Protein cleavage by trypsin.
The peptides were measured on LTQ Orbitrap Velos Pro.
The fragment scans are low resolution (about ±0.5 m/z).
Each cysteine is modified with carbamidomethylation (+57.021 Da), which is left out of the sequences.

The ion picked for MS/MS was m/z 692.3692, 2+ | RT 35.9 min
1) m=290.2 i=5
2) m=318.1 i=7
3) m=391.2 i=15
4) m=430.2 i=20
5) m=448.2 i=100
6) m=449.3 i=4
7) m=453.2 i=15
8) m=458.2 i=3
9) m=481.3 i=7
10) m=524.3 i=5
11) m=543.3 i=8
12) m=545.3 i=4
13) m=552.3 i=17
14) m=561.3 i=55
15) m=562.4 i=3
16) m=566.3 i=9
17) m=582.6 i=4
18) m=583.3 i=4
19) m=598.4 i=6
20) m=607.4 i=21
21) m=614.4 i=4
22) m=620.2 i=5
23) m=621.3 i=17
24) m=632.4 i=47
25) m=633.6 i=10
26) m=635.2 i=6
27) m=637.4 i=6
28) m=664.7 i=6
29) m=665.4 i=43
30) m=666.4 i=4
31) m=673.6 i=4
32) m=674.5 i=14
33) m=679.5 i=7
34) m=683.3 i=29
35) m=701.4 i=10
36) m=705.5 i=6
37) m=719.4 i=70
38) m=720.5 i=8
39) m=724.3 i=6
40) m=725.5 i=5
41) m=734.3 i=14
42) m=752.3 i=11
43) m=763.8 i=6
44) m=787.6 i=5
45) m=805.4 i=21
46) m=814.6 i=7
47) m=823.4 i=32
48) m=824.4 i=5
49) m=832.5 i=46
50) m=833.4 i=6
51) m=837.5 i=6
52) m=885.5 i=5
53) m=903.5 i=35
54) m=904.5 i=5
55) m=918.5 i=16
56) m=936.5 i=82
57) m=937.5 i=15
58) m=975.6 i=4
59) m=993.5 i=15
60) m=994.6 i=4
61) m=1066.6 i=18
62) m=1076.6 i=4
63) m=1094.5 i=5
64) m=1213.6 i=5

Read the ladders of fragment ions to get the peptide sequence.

The precursor m/z of 692.3692 at charge 2+ translates to a neutral mass of 1382.724 Da.

y series (read from the C-terminus; start 19.018, water plus a proton):
y(n) 391.2: +372.2 = perhaps W + W
y(n) 448.2: +57.0 = G
y(n) 561.3: +113.1 = L/I
y(n) 632.4: +71.1 = A
y(n) 719.4: +87.0 = S
y(n) 832.5: +113.1 = L/I
y(n) 903.5: +71.0 = A
y(n) 1066.6: +163.1 = Y
y(n) 1213.6: +147.0 = F
End of the y ladder to MH+: 170.1 = a gap that could be A + V, or G + L/I

The b ions, taken from the N-terminus, build up from a proton (1.007):
b(n) 318.1: +317.1 = a gap that could be M + W
b(n) 481.3: +163.2 = Y
b(n) 552.3: +71.0 = A
b(n) 665.4: +113.1 = L/I
b(n) 752.3: +86.9 = S
b(n) 823.4: +71.1 = A
b(n) 936.5: +113.1 = L/I
b(n) 993.5: +57.0 = G
b(n) 1094.5: +101.0 = T
Last b ion to MH+ minus water: 271.2 = a gap that could be D + R

These steps get as far as (170.1 Da)FYALSALGT(271.2 Da), leaving the gaps open. L stands for leucine or isoleucine, which have the same mass.

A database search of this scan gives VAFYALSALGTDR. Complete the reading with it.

- VA: calculated 170.106, observed 170.1
- DR: calculated 271.128, observed 271.2
The peptide's calculated mass is 1382.719 Da.

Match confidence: 99%
Annotated peaks: y4 448.2, b9 936.5, y7 719.4, y5 561.3, y6 632.4, y8 832.5, b6 665.4, y9 903.5, b8 823.4, prec-H2O++ 683.3, b8-H2O 805.4, y11++ 607.4, y4-H2O 430.2, y10 1066.6, b5 552.3, b9-H2O 918.5, y3 391.2, b10 993.5, b9 13C 937.5, b7-H2O 734.3, b7 752.3, y6 13C 633.6, y7-H2O 701.4, y7 13C 720.5, y5-H2O 543.3, b3 318.1, b4 481.3, a6 637.4, y8 13C 833.4, y11 1213.6, a5 524.3, b8 13C 824.4, b11 1094.5, y9 13C 904.5, y9-H2O 885.5, b10-H2O 975.6, b6 13C 666.4, b11-H2O 1076.6, y4 13C 449.3, b10 13C 994.6, y6-H2O 614.4, y5 13C 562.4